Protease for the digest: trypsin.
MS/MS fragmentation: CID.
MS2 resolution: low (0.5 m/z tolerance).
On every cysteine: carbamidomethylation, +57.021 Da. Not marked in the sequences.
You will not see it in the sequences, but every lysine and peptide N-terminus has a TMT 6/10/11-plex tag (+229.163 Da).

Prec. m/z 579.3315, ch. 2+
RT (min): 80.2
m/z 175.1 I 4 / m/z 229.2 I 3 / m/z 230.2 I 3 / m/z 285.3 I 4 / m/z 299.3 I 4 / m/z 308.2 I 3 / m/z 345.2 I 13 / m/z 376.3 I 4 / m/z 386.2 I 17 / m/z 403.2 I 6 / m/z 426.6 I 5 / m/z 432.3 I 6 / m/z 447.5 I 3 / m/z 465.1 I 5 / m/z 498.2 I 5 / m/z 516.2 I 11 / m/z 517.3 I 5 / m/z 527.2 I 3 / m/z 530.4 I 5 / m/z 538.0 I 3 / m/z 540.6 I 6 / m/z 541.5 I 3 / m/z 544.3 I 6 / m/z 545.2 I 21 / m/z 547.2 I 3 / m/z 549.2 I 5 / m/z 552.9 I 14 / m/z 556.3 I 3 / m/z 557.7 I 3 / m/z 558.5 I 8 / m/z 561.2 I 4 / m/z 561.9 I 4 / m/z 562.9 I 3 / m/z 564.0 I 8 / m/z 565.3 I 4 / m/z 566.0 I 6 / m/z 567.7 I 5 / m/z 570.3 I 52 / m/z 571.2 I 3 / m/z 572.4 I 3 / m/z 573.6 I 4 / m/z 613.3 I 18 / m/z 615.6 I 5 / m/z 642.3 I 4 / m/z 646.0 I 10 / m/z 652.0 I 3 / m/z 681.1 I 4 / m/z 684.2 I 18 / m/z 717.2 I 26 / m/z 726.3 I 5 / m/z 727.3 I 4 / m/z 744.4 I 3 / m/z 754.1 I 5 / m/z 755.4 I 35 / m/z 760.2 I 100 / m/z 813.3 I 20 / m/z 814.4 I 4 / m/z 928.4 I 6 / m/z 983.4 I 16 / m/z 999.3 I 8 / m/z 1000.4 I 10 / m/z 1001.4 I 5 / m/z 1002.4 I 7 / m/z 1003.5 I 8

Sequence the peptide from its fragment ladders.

The precursor ion at m/z 579.3315 carries charge 2+, so its neutral mass is 1156.648 Da.

Start at 19.018 (water plus a proton) and follow the y series from the C-terminus:
y1 175.1: +156.1 = R
y3 403.2: +228.1 = a mass that would fit D + L/I, or E + V, or M + P, or N + N
y4 516.2: +113.0 = L/I
y5 613.3: +97.1 = P
y6 726.3: +113.0 = L/I
y7 813.3: +87.0 = S
From the final y ion to the full peptide (MH+): 344.4 = D with the terminal +229.16

Beginning at a proton (1.007), read the b ions from the N-terminus:
b1 345.2: +344.2 = D with the terminal +229.16
b2 432.3: +87.1 = S
b3 545.2: +112.9 = L/I
b4 642.3: +97.1 = P
b5 755.4: +113.1 = L/I
b7 983.4: +228.0 = a mass that would fit D + L/I, or E + V, or M + P, or N + N
What is left from the last b ion to MH+ less water: 156.2 = R

These singly charged ions give only part of the sequence: DSLPL{228.0}R. Read L as L or I.

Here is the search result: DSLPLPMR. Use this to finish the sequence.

PM weighs 228.093, for the gap of 228.0.
Its calculated mass is 1156.648 Da, and the precursor gives 1156.648.

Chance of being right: 0.99
Labelled peaks:
175.1	y1
345.2	b1
386.2	y3-NH3
403.2	y3
432.3	b2
516.2	y4
527.2	b3-H2O
545.2	b3
570.3	precursor-H2O++
613.3	y5
642.3	b4
726.3	y6
755.4	b5
813.3	y7
814.4	y7 13C
983.4	b7